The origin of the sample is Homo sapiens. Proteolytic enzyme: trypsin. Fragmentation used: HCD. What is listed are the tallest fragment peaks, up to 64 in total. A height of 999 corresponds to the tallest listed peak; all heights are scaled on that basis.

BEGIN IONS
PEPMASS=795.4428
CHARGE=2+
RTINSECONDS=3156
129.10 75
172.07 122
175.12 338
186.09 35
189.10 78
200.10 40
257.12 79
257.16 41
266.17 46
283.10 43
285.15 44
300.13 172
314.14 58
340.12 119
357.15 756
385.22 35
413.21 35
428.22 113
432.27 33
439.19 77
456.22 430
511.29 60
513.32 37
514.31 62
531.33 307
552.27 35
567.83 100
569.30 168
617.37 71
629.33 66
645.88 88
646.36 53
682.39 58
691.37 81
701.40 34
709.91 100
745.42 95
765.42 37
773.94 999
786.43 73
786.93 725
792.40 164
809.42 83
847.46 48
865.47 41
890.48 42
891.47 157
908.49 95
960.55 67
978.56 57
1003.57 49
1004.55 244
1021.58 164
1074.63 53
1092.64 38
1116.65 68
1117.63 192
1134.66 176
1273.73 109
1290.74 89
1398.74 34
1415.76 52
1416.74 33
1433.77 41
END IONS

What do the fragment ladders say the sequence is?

Precursor record: m/z 795.4428 | charge 2+ | neutral mass 1588.871 Da.

y series read C-terminus first; origin at water plus a proton (19.018):
y1 175.12: +156.10 = R
y3 432.27: +257.15 = possibly E + K, or R + T (order not shown)
y4 531.33: +99.06 = V
y5 646.36: +115.03 = D
y6 809.42: +163.06 = Y
y7 908.49: +99.07 = V
y8 1021.58: +113.09 = L/I
y9 1134.66: +113.08 = L/I
y11 1290.74: +156.08 = possibly G + V (order not shown)
MH+ - last y ion: 299.14 = an unread stretch

From a start of one proton (1.007), the b ions read from the N-terminal end:
b2 172.07: +171.06 = possibly G + N (order not shown)
b3 300.13: +128.06 = Q
b4 357.15: +57.02 = G
b5 456.22: +99.07 = V
b6 569.30: +113.08 = L/I
b7 682.39: +113.09 = L/I
b? 1415.76: +733.37 = an unread stretch
Taking water and the last b ion from MH+ leaves 156.11 = R

So far the sequence reads <gap 171.06>QGVLLVYDV<gap 257.15>R, with masses in place of the unread parts. I and L are not distinguished.

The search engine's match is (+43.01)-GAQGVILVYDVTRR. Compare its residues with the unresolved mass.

171.06 Da is (+43.01)-GA, whose residues add up to 171.064.
257.15 Da is TR, whose residues add up to 257.149.
Calculated mass 1588.869 Da; observed 1588.871 Da.

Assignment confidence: firm
Assigned peaks:
m/z 357.15: b4
m/z 786.93: p-NH3^2
m/z 456.22: b5
m/z 175.12: y1
m/z 531.33: y4
m/z 1004.55: y8-NH3
m/z 1117.63: y9-NH3
m/z 1134.66: y9
m/z 300.13: b3
m/z 569.30: b6
m/z 1021.58: y8
m/z 792.40: y6-NH3
m/z 891.47: y7-NH3
m/z 172.07: b2
m/z 340.12: b4-NH3
m/z 428.22: a5
m/z 1273.73: y11-NH3
m/z 567.83: y9^2
m/z 709.91: y12^2
m/z 745.42: y13^2
m/z 908.49: y7
m/z 1290.74: y11
m/z 645.88: y11^2
m/z 809.42: y6
m/z 257.12: AQG internal
m/z 439.19: b5-NH3
m/z 786.43: p-H2O^2
m/z 617.37: y10^2
m/z 1116.65: y9-H2O
m/z 629.33: y5-NH3
m/z 514.31: y4-NH3
m/z 511.29: y8^2
m/z 682.39: b7
m/z 646.36: y5
m/z 1415.76: b13
m/z 1003.57: y8-H2O
m/z 285.15: QGV internal
m/z 283.10: b3-NH3
m/z 890.48: y7-H2O
m/z 200.10: AQ internal
m/z 513.32: y4-H2O
m/z 552.27: b6-NH3
m/z 186.09: QG internal
m/z 1398.74: b13-NH3
m/z 701.40: y12-NH3^2
m/z 432.27: y3